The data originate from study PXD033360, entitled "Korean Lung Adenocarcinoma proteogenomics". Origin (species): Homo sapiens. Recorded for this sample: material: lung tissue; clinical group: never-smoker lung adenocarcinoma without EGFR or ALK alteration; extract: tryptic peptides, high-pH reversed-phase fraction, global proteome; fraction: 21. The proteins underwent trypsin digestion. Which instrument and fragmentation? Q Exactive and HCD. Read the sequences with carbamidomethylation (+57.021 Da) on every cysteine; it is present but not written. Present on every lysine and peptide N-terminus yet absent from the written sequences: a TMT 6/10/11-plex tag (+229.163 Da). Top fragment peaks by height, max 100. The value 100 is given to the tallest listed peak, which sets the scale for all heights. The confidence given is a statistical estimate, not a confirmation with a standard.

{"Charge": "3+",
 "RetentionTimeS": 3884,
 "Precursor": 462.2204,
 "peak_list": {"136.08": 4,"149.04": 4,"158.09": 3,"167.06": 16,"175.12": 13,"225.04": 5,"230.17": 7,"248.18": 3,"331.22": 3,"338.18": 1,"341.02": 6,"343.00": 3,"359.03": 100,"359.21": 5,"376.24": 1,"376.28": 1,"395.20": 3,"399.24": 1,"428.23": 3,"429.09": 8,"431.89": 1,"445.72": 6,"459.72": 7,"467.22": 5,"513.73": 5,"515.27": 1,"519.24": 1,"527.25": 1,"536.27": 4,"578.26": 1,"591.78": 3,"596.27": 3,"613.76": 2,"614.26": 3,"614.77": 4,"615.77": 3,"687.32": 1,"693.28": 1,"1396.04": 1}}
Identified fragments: 175.12 [y1], 467.22 [y3], 596.27 [y4], 513.73 [y7^2], 359.21 [b1], 519.24 [b2], 338.18 [b3^2], 395.20 [b4^2], 459.72 [b5^2], 158.09 [y1-NH3], 578.26 [y4-H2O], 693.28 [y5-NH3], 331.22 [a1], 136.08 [Y immonium], 230.17 [whole tag]
Call: ECRNEYER (99%)
PTMs: only the fixed ones; Molecular formula: C53[13C]4H90N17[15N]O20S; Share of listed intensity explained: 26%; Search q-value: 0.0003; Taxon: Homo sapiens; Measured neutral mass: 1383.639 Da